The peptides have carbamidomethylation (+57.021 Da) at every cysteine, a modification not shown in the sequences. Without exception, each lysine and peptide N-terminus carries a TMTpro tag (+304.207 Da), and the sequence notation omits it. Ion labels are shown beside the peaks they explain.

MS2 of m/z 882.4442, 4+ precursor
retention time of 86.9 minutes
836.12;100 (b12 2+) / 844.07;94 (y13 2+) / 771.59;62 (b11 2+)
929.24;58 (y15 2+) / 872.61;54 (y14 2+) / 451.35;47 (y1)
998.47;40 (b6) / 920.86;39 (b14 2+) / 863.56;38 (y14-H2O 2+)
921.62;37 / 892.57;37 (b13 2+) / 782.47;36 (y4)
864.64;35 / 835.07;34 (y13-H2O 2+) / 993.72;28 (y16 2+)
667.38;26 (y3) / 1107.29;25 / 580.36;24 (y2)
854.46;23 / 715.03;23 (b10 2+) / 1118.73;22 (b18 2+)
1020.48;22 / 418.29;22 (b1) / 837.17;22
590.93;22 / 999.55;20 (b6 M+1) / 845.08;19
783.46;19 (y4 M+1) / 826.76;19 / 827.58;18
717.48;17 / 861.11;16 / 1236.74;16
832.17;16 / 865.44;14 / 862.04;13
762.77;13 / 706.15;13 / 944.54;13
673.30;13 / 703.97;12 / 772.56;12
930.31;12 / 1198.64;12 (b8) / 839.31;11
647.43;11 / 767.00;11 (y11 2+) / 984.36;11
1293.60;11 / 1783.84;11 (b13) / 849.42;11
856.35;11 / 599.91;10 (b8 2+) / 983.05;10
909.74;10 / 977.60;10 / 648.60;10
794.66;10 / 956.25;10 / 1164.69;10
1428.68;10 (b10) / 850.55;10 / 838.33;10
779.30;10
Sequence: ISENSYSLDDLEIGPGQLSSSTFDSEK
ID confidence: 99%
Mods: only the fixed ones
Precursor error: -0.5 ppm
Backbone bonds with an ion: 14 of 26
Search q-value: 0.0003
Residues whose order the peaks leave open: S2-Y6, S7-L8, P15-G16, Q17-L18, S19-F23

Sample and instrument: Sample origin: Homo sapiens. The sample: material: retina (macular punch inferior to fovea); mixed in multiplex: post-mortem interval 12 h and 18 h, 7 donors; fraction: high pH fraction 26% acetonitrile. Cleaved with trypsin. Acquisition: CID on Orbitrap Eclipse. Fragment tolerance: 0.5 m/z.